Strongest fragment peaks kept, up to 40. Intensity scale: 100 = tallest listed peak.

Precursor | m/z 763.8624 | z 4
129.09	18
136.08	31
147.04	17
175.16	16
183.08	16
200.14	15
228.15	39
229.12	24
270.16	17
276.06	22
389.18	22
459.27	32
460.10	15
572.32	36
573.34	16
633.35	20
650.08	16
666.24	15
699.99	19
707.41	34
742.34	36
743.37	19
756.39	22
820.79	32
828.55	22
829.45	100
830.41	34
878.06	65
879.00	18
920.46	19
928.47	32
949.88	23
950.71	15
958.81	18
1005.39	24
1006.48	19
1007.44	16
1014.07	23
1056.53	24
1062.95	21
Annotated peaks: 829.45 y8; 878.06 b14^2+; 228.15 a2; 572.32 y5; 742.34 y7; 830.41 y8 M+1; 820.79 b13^2+; 928.47 y9; 459.27 y4; 1056.53 y10; 1005.39 b8-NH3; 1014.07 b17-H3PO4^2+; 949.88 b16-H3PO4^2+ or y17-H2O^2+; 276.06 b4^2+; 756.39 b12^2+; 1062.95 b17^2+; 633.35 b10^2+; 743.37 y7 M+1; 1006.48 b8-NH3 M+1; 129.09 a1; 958.81 y17^2+; 270.16 y2-H2O; 573.34 y5 M+1; 175.16 y1; 650.08 y12^2+ or b11-H3PO4^2+; 666.24 b5
Match: RVT(+79.97)NDARENEMDENLEQVSGIIGNLR
Reliability: near certain
Formula: C120H203N40O49PS
Theoretical neutral mass: 3051.4081 Da
Error: +4.1 ppm
Cleavages seen: 14 of 25
Protein's organism: Mus musculus
Measured neutral mass: 3051.420 Da
Order not shown by the fragments: R1-N4, A6-N9, M11-D12, L15-E16, G20-I21, G23-L25

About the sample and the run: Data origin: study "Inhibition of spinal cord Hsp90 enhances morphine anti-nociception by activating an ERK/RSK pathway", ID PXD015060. Origin (species): Mus musculus. Recorded for this sample: material: spinal cord lysate; extract: SDS-PAGE gel slice, in-gel trypsin digest. Data were collected on Orbitrap Fusion Lumos. Fragment masses are of low resolution, good to about 0.5 m/z.